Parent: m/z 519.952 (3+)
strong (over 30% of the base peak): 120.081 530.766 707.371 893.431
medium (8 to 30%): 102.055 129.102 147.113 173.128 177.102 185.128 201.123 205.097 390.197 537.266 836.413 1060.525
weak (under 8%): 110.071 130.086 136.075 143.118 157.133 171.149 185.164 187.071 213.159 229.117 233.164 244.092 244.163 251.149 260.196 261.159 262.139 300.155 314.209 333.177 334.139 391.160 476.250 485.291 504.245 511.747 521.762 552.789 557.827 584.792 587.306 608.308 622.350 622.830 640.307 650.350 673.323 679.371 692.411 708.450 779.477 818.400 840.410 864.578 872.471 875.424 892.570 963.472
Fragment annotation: y(1)+ +K (147.113) | y(8)+ (963.472) | y(9)+ +P (1060.525) | y(9)++ (530.766) | y(10)++ +I (587.306) | y(11)++ +A (622.830) | y(12)++ +I (679.371) | b(2)+ +SL (201.123) | b(3)+ +I (314.209) | y(1)-H2O+ (129.102) | y(1)-NH3+ (130.086) | y(9)-H2O++ (521.762) | a(2)+ (173.128) | imm(E) (102.055)
ID: SLIAIPSISRDEEK
Conf.: tentative, 45%
Other contenders: SLIAIPSLSRDEEK (tentative, 45%)
Mass alone cannot separate the I and L versions.
Precursor neutral mass: 1556.834 Da
Another precursor seems to contribute: FGEGIFGADK, 2+, precursor 520.76. Ions: b(2)+ (205.097) | y(2)+ (262.139) | y(3)+ (333.177) | b(3)+ (334.139) | y(4)+ (390.197) | b(4)+ (391.160) | b(5)+ (504.245) | y(5)+ (537.266) | y(6)+ (650.350) | y(7)+ (707.371) | y(8)+ (836.413) | y(9)+ (893.431)

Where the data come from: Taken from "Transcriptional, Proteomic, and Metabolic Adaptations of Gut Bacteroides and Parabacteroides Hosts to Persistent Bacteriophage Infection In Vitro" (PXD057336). Proteolysis was carried out with trypsin. Tandem mass spectra were obtained on Orbitrap Exploris 480 by means of HCD fragmentation.